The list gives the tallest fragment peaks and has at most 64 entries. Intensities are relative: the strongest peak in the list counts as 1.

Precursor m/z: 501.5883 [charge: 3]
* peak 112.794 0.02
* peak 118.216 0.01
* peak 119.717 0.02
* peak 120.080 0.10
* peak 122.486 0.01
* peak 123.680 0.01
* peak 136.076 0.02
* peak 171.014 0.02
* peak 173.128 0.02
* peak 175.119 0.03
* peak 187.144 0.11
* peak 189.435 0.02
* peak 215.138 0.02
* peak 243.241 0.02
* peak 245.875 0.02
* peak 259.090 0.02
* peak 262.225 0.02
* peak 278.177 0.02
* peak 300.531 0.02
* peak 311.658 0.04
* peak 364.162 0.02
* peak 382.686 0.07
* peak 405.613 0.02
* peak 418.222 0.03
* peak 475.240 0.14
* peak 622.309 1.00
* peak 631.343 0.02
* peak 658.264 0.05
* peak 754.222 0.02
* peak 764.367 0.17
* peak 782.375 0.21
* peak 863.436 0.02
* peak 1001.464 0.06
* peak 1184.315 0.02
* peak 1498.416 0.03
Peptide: TLTHGANSVFNWR
P(correct): 90%
Competing matches: none close
PTMs: none
Molecular formula: C67H99N21O19
Share of listed intensity explained: 79%
Backbone bonds with an ion: 5 of 12
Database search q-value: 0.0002
Source protein: Ubiquitin-associated and SH3 domain-containing protein A (Ubash3a, Q3V3E1)
Measured neutral mass: 1501.743 Da
Fragment matches: immonium F at 120.08 | y1 at 175.12 | a2 at 187.14 | b2 at 215.14 | y4++ at 311.66 | b8-H2O++ at 382.69 | y3 at 475.24 | y4 at 622.31 | b8-H2O at 764.37 | b8 at 782.38 | b9-H2O at 863.44

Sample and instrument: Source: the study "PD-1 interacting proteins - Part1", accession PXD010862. In terms of species, the sample is from Mus musculus. Recorded for this sample: material: CD4+ effector T cells; extract: Strep-Tactin affinity purification of PD-1 complexes. The protease used was trypsin. Spectra were acquired on Orbitrap Fusion Lumos. Where isotope peaks gave a fragment's charge, it was converted to its singly charged m/z.